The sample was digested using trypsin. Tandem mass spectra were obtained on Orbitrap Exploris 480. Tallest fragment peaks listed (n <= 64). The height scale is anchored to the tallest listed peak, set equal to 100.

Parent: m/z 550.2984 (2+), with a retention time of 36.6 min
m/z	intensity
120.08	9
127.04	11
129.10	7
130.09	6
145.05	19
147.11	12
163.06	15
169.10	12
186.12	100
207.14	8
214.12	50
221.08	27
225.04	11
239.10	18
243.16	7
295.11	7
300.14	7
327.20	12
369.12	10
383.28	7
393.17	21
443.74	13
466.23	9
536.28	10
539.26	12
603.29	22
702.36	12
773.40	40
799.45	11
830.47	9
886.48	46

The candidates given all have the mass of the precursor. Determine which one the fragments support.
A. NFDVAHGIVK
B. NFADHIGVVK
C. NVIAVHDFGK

Result: C, NVIAVHDFGK. Matched b and y ion counts: 1 for A, 1 for B and 9 for C.

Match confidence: almost certain
Annotated peaks:
186.12: a2
214.12: b2
886.48: y8
773.40: y7
603.29: y5
443.74: y8++
147.11: y1
327.20: b3
702.36: y6
120.08: immonium F
466.23: y4
129.10: y1-H2O
130.09: y1-NH3